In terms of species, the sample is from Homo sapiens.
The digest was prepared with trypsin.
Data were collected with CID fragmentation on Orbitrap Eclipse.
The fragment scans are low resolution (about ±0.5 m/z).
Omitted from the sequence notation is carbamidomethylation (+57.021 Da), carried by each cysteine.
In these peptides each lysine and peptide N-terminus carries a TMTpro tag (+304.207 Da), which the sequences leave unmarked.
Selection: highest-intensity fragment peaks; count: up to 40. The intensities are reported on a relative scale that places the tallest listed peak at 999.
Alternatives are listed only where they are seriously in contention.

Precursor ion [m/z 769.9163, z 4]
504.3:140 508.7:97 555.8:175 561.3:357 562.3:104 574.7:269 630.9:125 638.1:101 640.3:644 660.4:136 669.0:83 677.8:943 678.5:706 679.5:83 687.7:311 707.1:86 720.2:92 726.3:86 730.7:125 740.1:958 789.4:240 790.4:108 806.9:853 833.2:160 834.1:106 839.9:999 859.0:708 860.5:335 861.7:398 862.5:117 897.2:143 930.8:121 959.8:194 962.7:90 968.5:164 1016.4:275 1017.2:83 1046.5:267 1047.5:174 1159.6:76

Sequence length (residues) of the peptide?
Its length is 25 residues.

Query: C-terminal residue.
Arginine [R].

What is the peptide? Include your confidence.
ERGPEEEHLGILGPVIWAEVGDTIR - 99%

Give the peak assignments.
- y4, 504.3
- y5, 561.3
- y5 13C, 562.3
- b15 3+, 640.3
- y6, 660.4
- y12 2+, 678.5
- y13 2+, 707.1
- b10 2+, 720.2
- b17 3+, 740.1
- y7, 789.4
- y7 13C, 790.4
- b12 2+, 833.2
- y8, 860.5
- b13 2+, 861.7
- b23 3+, 930.8
- b15 2+, 959.8
- b24 3+, 968.5
- b16 2+, 1016.4
- y9, 1046.5
- y9 13C, 1047.5
- y10, 1159.6

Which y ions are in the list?
y4, y5, y6, y7, y8, y9, y10, y12 and y13.